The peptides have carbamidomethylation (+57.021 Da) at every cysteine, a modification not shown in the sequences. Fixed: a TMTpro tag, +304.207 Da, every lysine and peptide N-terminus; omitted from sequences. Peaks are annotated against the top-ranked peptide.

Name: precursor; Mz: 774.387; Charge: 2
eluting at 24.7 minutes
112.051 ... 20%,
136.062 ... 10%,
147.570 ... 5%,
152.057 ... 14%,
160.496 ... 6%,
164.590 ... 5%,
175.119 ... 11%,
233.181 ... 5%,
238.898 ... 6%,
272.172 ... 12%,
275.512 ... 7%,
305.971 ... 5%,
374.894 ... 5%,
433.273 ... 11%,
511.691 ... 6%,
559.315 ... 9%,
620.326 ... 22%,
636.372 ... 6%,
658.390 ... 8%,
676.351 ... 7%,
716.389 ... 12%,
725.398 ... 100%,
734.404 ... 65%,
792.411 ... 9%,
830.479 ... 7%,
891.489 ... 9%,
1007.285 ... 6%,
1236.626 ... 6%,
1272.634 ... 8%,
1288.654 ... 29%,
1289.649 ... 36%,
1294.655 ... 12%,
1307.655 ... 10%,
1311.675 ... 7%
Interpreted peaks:
175.119: y1
272.172: y2
433.273: b1
559.315: b3-H3PO4
620.326: y6
658.390: b4-H3PO4
725.398: precursor-H3PO4 2+
792.411: y8
Possible peptides:
* QGS(+79.97)VTAPGGHPR (prob. 0.99)
Chemical formula: C56[13C]7H104N19[15N]2O22P
Calculated mass: 1546.7578 Da
Explained intensity: 37%
Backbone bonds with an ion: 5 of 11
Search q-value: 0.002
Residues whose order the peaks leave open: G2-V4, T5-A6, P7-H10

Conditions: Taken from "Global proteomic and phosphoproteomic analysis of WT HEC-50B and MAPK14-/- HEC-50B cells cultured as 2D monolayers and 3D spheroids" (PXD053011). organism=Homo sapiens. Sample details: strain: HEC-50B; material: cells; time: 12 days culture; extract: phosphopeptides (Fe-NTA enrichment); mixed conditions: wild type and MAPK14 knockout, 2D monolayer and 3D spheroid; fraction: 1. Proteins were digested with trypsin. Data were collected with HCD fragmentation on Orbitrap Exploris 480.